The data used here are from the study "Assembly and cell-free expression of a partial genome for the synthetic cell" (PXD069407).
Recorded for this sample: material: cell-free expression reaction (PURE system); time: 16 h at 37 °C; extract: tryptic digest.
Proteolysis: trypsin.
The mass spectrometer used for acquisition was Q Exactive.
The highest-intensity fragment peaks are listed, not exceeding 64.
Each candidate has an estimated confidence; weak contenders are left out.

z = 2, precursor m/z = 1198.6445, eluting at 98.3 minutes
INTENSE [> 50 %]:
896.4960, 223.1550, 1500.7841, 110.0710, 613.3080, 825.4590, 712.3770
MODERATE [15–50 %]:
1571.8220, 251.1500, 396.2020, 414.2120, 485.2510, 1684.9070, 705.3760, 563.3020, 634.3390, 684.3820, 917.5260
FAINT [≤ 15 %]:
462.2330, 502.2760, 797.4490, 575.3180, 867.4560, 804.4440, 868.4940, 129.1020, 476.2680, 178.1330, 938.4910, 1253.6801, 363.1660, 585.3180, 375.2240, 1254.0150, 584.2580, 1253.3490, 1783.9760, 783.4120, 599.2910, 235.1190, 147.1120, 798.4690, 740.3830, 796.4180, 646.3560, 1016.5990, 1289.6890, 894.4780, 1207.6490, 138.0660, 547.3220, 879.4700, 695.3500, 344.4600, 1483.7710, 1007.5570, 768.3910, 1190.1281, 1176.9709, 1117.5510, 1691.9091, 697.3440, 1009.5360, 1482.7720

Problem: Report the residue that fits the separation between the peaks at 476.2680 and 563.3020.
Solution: Delta = 87.0340; match: serine (S) (residue mass 87.0320).

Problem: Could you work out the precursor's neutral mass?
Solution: 2395.274 Da, i.e. (m/z − 1.00728) × 2.

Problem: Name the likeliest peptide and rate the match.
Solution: HIYAQVIAPNGSEVLVAASTVEK
Conf.: almost certain, 99%

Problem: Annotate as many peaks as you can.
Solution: b8 = 896.4960, a2 = 223.1550, y15 = 1500.7841, Imm-H = 110.0710, b5 = 613.3080, b7 = 825.4590, b6 = 712.3770, y16 = 1571.8220, b2 = 251.1500, b3-H2O = 396.2020, b3 = 414.2120, b4 = 485.2510, y17 = 1684.9070, y7 = 705.3760, y5 = 563.3020, y6 = 634.3390, a6 = 684.3820, y9 = 917.5260, internal-YAQV = 462.2330, y8 = 804.4440, y1-H2O = 129.1020, y4 = 476.2680, internal-YAQ = 363.1660, y3 = 375.2240, y18 = 1783.9760, y1 = 147.1120, b14^2 = 740.3830, y10 = 1016.5990, y13 = 1289.6890, b8-NH3 = 879.4700, b6-NH3 = 695.3500, y15-NH3 = 1483.7710, precursor-NH3^2 = 1190.1281, b16 = 1691.9091, y15-H2O = 1482.7720

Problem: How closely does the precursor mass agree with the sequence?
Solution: The deviation from the calculated m/z of 1198.6446 is -0.1 ppm.

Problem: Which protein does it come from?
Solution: Large ribosomal subunit protein uL18 (rplR, P0C020, Escherichia coli), residues 34 to 56.

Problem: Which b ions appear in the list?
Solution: b2, b3, b4, b5, b6, b7, b8, b14 and b16.